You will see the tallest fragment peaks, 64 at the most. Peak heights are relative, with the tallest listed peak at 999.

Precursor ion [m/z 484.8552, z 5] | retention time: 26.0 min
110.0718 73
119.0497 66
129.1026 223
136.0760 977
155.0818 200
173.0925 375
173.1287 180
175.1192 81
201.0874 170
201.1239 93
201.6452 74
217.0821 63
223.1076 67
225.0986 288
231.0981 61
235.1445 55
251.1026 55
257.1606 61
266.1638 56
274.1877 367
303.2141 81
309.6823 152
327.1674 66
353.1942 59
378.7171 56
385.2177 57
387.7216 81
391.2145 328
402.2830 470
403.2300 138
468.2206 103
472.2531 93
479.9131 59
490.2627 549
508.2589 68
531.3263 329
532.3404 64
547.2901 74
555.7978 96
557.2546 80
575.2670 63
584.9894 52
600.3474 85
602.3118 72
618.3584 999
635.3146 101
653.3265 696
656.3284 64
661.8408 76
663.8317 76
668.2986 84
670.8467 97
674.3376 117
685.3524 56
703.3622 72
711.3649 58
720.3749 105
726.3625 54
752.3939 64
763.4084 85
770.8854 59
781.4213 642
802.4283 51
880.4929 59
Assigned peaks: 303.2141 -> y2 | 402.2830 -> y3 | 201.6452 -> y3^2+ | 531.3263 -> y4 | 266.1638 -> y4^2+ | 618.3584 -> y5 | 309.6823 -> y5^2+ | 781.4213 -> y6 | 391.2145 -> y6^2+ | 880.4929 -> y7 | 555.7978 -> y9^2+ | 663.8317 -> y11^2+ | 584.9894 -> y15^3+ | 201.0874 -> b2 | 668.2986 -> b6 | 770.8854 -> b14^2+ | 129.1026 -> y1-18 | 257.1606 -> y4-18^2+ | 600.3474 -> y5-18 | 763.4084 -> y6-18 | 173.0925 -> a2 | 173.1287 -> int. TV-28 | 201.1239 -> int. TV | 217.0821 -> int. ES | 223.1076 -> int. YS-28 | 225.0986 -> int. SH | 231.0981 -> int. TE | 251.1026 -> int. YS | 353.1942 -> int. SHK | 385.2177 -> int. EVR | 468.2206 -> int. SHKD | 472.2531 -> int. SEVR | 110.0718 -> imm H | 136.0760 -> imm Y
Potential peptides:
- AESHKDLGKKDTETVYSEVRK (0.99)
Formula: C103H170N30O37
Mass error: +2.2 ppm
Intensity explained: 64%
Bond coverage: 10 of 20
Taxon: Homo sapiens
Measured neutral mass: 2419.240 Da

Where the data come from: The biological material was derived from Homo sapiens. The fragments were produced by HCD.